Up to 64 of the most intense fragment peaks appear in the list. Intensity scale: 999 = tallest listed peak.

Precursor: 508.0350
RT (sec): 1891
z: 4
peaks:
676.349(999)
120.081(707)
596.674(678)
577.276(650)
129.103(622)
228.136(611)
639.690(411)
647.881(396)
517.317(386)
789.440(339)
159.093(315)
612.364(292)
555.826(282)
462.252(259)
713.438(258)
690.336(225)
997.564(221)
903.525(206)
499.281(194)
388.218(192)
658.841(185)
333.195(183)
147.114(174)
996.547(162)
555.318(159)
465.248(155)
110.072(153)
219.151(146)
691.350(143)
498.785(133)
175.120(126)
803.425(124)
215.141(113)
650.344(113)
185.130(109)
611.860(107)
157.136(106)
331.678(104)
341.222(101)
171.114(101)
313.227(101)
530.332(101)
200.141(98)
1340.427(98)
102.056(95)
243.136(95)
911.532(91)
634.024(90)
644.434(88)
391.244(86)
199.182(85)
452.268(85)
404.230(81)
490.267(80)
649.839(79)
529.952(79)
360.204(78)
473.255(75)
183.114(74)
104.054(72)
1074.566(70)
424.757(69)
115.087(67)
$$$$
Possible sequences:
  FWREAIEAAKNPVLAWK [90%]
Modified residues: none
Calculated mass: 2028.0945 Da
Mass error: +8.1 ppm
Intensity explained: 28%
Bonds covered: 8 of 16
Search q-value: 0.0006
From protein: nitrate reductase (quinone) (DEACI_1355, A0A8S0WF62)
Residues: 124-140
Neutral mass: 2028.111 Da
Peaks accounted for: 102.056 = immonium E, 120.081 = immonium F, 129.103 = y1-H2O, 147.114 = y1, 159.093 = immonium W, 333.195 = y2, 404.230 = y3, 490.267 = b3, 517.317 = y4, 649.839 = b11-H2O++, 650.344 = b11-NH3++, 658.841 = b11++, 690.336 = b5, 713.438 = y6, 803.425 = b6
Apparently also in the isolation window: GGLLVDVGMR/2 at m/z 508.79, with 175.120 = y1, 228.136 = b3, 341.222 = b4, 462.252 = y4, 555.318 = b6, 577.276 = y5, 676.349 = y6

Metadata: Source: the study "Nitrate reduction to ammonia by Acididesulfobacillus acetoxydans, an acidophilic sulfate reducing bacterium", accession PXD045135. Sample organism: Acididesulfobacillus acetoxydans. Sample conditions: strain: DSM 29876; material: cells; medium: anoxic basal medium with glycerol and yeast extract; time: mid-exponential phase; treatment: nitrate as electron acceptor (20 mM nitrate). The proteins underwent trypsin digestion. Tandem mass spectra were obtained on Orbitrap Exploris 480 by means of HCD fragmentation.